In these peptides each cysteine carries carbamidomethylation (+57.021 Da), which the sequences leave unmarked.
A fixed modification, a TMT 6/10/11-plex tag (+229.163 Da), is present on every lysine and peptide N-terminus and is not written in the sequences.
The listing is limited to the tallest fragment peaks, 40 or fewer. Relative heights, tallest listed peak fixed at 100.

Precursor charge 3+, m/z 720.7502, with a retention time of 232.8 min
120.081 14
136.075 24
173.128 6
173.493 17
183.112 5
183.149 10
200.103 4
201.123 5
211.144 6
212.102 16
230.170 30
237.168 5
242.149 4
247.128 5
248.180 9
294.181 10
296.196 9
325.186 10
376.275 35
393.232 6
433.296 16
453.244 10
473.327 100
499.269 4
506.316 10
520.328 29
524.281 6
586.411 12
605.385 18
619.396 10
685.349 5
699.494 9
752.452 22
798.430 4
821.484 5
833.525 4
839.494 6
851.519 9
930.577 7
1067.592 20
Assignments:
| m/z | ion |
|---|---|
| 376.275 | y1 |
| 433.296 | y2 |
| 520.328 | y3 |
| 619.396 | y4 |
| 833.525 | y6 |
| 930.577 | y7 |
| 393.232 | b1 |
| 506.316 | b2 |
| 605.385 | b3 |
| 752.452 | b4 |
| 851.519 | b5 |
| 1067.592 | b7 |
| 173.128 | internal VT-CO |
| 183.112 | internal VT-H2O |
| 183.149 | internal PL-CO |
| 201.123 | internal VT |
| 211.144 | internal PL |
| 120.081 | immonium F |
| 136.075 | immonium Y |
| 230.170 | intact tag |
Putative peptide: YIVFVTDYPLTVSGK
Estimated confidence: 99%
PTMs: only the fixed ones
Molecular formula: C98[13C]8H164N18[15N]2O27
Theoretical neutral mass: 2159.2284 Da
Precursor mass error: +0.2 ppm
Intensity explained: 53%
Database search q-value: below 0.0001
Observed mass: 2159.229 Da
Order not fixed by the main ion series: T6-D7, L10-T11

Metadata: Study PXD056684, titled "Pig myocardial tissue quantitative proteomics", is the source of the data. Sample species: Sus scrofa domesticus. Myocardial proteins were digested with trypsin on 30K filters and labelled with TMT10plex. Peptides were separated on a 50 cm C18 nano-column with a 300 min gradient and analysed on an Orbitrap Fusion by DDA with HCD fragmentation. The sample: strain: Large White; material: myocardial tissue. Digested with trypsin. Mass spectrometer Orbitrap Fusion, fragmentation HCD.